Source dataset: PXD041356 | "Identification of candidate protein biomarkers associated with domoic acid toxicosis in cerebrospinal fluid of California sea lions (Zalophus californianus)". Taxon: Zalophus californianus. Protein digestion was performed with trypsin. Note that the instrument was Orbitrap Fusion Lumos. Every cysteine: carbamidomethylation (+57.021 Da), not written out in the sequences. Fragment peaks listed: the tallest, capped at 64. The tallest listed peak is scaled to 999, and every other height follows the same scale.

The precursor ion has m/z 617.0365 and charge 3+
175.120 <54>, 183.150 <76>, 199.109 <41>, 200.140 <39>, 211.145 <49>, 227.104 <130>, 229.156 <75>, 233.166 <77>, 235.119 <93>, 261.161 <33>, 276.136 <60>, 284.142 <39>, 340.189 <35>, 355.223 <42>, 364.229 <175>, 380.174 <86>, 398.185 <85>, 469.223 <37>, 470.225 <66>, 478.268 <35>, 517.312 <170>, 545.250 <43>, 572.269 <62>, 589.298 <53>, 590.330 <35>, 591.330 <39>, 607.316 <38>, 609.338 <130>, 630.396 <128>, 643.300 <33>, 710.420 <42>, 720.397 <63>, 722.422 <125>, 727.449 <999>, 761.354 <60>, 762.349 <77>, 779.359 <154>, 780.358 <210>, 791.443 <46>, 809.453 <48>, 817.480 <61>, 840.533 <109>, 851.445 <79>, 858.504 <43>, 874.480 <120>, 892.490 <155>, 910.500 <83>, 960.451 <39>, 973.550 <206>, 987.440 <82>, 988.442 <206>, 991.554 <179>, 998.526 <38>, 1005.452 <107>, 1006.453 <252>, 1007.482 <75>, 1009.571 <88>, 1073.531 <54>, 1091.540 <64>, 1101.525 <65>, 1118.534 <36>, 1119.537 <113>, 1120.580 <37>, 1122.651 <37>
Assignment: LSLSHAISTVLPLTQLR 99%
Elemental formula: C83H145N23O24
Intensity explained: 45%
Species: Zalophus californianus
Measured neutral mass: 1848.088 Da
Order not fixed by the main ion series: L1-A6, T14-L16
What each peak is:
175.120 <54> (y1), 183.150 <76> (internal LP-CO), 199.109 <41> (none), 200.140 <39> (none), 211.145 <49> (internal LP), 227.104 <130> (none), 229.156 <75> (none), 233.166 <77> (none), 235.119 <93> (none), 261.161 <33> (none), 276.136 <60> (none), 284.142 <39> (none), 340.189 <35> (none), 355.223 <42> (y6-H2O++), 364.229 <175> (y6++), 380.174 <86> (none), 398.185 <85> (none), 469.223 <37> (none), 470.225 <66> (none), 478.268 <35> (none), 517.312 <170> (y4), 545.250 <43> (none), 572.269 <62> (none), 589.298 <53> (none), 590.330 <35> (none), 591.330 <39> (b6-H2O), 607.316 <38> (none), 609.338 <130> (b6), 630.396 <128> (y5), 643.300 <33> (none), 710.420 <42> (y6-NH3), 720.397 <63> (none), 722.422 <125> (b7), 727.449 <999> (y6), 761.354 <60> (none), 762.349 <77> (none), 779.359 <154> (none), 780.358 <210> (none), 791.443 <46> (b8-H2O), 809.453 <48> (b8), 817.480 <61> (none), 840.533 <109> (y7), 851.445 <79> (none), 858.504 <43> (none), 874.480 <120> (none), 892.490 <155> (b9-H2O), 910.500 <83> (b9), 960.451 <39> (none), 973.550 <206> (none), 987.440 <82> (none), 988.442 <206> (none), 991.554 <179> (b10-H2O), 998.526 <38> (none), 1005.452 <107> (none), 1006.453 <252> (none), 1007.482 <75> (none), 1009.571 <88> (b10), 1073.531 <54> (none), 1091.540 <64> (none), 1101.525 <65> (none), 1118.534 <36> (none), 1119.537 <113> (none), 1120.580 <37> (none), 1122.651 <37> (b11)